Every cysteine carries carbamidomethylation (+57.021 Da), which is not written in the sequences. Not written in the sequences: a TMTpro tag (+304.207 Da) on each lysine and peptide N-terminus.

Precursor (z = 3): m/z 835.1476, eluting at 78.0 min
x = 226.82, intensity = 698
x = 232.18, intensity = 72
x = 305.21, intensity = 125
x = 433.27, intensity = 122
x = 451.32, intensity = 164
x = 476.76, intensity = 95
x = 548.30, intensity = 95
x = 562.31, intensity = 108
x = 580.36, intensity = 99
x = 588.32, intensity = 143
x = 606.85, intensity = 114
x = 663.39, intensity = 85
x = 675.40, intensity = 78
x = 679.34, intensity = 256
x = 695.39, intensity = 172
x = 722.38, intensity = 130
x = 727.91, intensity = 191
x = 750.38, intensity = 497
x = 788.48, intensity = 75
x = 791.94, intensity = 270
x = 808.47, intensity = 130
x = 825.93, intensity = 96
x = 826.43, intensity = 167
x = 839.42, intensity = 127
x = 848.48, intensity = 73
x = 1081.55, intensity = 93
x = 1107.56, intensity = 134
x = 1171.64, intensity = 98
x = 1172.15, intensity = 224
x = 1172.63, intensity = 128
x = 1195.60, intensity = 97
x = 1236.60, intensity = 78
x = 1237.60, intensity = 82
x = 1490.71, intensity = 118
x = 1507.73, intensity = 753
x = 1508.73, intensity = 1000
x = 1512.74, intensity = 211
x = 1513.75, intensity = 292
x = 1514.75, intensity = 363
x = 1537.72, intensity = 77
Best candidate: MKNTELEQLIN(deam)EK
How sure: 99%
Modified residues: deamidation on N11; Monoisotopic mass: 2502.4185 Da; Precursor mass error: +1.0 ppm; Precursor neutral mass: 2502.421 Da; Residues the ladder does not order: M1-E5
Fragment matches: {"305.21": "cleaved tag", "451.32": "y1", "580.36": "y2", "606.85": "b5²⁺", "663.39": "b6²⁺", "695.39": "y3", "727.91": "b7²⁺", "791.94": "b8²⁺", "808.47": "y4", "848.48": "b9²⁺"}

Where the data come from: The digest was prepared with trypsin. Acquisition instrument: Orbitrap Fusion Lumos.